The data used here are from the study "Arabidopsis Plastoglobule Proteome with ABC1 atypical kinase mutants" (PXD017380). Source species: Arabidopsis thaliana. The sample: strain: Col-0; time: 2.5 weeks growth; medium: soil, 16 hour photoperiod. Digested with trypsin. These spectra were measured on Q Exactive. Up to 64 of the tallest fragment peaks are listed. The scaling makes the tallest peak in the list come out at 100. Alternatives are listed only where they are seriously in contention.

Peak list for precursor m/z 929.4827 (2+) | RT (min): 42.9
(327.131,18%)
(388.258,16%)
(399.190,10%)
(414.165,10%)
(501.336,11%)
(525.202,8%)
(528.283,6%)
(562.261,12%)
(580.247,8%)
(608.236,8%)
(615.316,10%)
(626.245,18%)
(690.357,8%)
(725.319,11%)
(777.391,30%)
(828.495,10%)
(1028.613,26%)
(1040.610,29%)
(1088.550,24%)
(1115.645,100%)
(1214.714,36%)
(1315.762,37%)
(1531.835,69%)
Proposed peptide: YYSETVSSLNNVLAKLG (prob. 0.99)
Chemical formula: C83H132N20O28 | Theoretical neutral mass: 1856.9520 Da | Precursor error: -0.6 ppm | Observed mass: 1856.951 Da
Peak assignments:
- 327.131: b2
- 388.258: y4
- 414.165: b3
- 501.336: y5
- 525.202: b4-H2O
- 626.245: b5-H2O
- 725.319: b6-H2O
- 828.495: y8
- 1028.613: y10
- 1115.645: y11
- 1214.714: y12
- 1315.762: y13
- 1531.835: y15